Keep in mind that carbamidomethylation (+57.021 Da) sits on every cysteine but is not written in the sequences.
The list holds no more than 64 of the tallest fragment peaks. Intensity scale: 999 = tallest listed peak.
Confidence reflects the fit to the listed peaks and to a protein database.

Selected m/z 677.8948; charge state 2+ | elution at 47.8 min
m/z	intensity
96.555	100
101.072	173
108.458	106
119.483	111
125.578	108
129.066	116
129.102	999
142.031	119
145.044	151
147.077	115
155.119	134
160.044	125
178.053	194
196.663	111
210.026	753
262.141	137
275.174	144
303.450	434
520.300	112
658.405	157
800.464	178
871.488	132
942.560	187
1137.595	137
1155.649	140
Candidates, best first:
1. KAAAAAAAAAAQLGAK, probability 90%
Molecular formula: C58H103N19O18
Error: +1.6 ppm
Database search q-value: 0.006
Protein match: Pescadillo homolog (GJ14807, B4LQD0)
Organism: Drosophila virilis
Observed mass: 1353.775 Da
Order not fixed by the main ion series: K1-A2, A8-L13, G14-K16
Interpreted peaks: 129.102: y1-H2O; 800.464: y9; 101.072: imm. Q; 275.174: y3; 1155.649: y14; 871.488: y10

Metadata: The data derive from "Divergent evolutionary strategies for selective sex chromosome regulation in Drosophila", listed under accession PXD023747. Organism(s): Drosophila virilis. The study asks how the dosage compensation complex selects X-chromosome binding sites in Drosophila virilis compared with D. melanogaster. FLAG-tagged virilis MSL2 was affinity-purified and its interacting proteins identified by label-free mass spectrometry against FLAG-only control pull-downs, with 4 biological replicates each. Sample details: treatment: FLAG pull-down of MSL2vir-FLAG; extract: anti-FLAG affinity purification, on-bead tryptic digest. Proteins were subjected to digestion with trypsin. The spectra come from Q Exactive HF, and fragmentation was by HCD.